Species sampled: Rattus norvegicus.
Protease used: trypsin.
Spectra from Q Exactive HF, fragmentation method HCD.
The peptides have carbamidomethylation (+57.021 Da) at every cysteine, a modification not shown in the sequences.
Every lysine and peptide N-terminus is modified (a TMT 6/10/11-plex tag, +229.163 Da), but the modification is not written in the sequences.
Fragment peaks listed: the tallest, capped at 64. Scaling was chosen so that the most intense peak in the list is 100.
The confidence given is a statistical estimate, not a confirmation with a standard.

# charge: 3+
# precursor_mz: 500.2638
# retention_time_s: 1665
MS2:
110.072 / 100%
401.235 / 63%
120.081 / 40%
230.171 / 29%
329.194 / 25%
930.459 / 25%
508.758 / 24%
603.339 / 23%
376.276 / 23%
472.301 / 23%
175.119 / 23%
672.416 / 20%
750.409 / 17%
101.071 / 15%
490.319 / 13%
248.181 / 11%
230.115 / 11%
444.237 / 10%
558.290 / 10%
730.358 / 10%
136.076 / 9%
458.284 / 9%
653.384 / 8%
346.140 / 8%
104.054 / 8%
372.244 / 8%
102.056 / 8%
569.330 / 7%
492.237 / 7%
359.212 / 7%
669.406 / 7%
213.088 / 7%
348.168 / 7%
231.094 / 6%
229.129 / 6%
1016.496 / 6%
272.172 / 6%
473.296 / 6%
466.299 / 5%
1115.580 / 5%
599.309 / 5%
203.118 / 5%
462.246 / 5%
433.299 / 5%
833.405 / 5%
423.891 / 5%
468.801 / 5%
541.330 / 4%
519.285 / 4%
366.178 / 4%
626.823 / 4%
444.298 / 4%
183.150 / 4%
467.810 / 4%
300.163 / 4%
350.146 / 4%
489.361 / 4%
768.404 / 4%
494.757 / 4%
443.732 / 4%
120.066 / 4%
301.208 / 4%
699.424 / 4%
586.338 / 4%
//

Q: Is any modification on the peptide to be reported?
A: No.

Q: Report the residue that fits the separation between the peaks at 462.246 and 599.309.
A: Gap of 137.063 observed, consistent with residue mass 137.059 for histidine (H).

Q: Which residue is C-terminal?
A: Arginine [R].

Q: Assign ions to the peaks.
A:
175.119  y(1)
462.246  y(3)
599.309  y(4)
833.405  y(6)
930.459  y(7)
401.235  b(2)
569.330  b(4)
444.237  y(3)-18
541.330  a(4)
110.072  imm(H)
120.081  imm(F)
230.171  whole tag

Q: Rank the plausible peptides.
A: GNPAPSFHWTR
Confidence: 99%
Alternatives: n/a

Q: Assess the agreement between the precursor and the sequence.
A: The computed m/z is 500.2633; the error is therefore +1.1 ppm.

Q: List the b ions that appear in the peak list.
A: b2 and b4.